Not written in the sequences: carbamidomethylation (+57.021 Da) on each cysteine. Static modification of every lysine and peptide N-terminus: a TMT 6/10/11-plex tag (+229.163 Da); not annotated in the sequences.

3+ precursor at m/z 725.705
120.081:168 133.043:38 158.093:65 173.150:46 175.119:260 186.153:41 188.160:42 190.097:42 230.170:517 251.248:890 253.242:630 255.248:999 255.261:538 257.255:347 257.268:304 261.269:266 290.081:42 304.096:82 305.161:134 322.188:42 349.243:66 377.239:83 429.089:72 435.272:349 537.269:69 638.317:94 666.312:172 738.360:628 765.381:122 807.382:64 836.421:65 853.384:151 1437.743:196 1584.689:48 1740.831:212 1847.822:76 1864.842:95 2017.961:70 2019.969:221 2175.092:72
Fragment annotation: y1 +R at 175.119, y2 +F at 322.188, y3 +I at 435.272, y6 +GMD at 738.360, y7 +N[Deamidated] at 853.384, b1 +F at 377.239, b2 +C at 537.269, b3 +E at 666.312, b4 +V at 765.381, b5 +A at 836.421, b8 +KEN[Deamidated] at 1437.743, b11 +GMD at 1740.831, y1-NH3 at 158.093, y2-NH3 at 305.161, a1 at 349.243, a3 at 638.317, p at 2175.092, internal N[Deamidated]GM at 304.096, imm(F) at 120.081, imm(C(cam)) at 133.043, tag ion at 230.170
Likeliest peptide: FCEVAKEN[Deamidated]GMDIFR (high)
Modified residues: deamidation on N8
Elemental formula: C90[13C]8H153N21[15N]2O28S2
Calculated mass: 2174.0906 Da
Explained intensity: 43%
Precursor neutral mass: 2174.093 Da
Residues whose order the peaks leave open: K6-E7, G9-D11

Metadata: Sampled organism(s): Cyprinodon variegatus. The sample: run type: fraction series; material: liver; sex: male; TMT mix: 5 ethinyl estradiol 100 ng/L pools and 5 solvent control (DMSO) pools; time: 7 days exposure. Enzymatic digestion was performed using trypsin. These spectra were measured on LTQ Orbitrap Elite.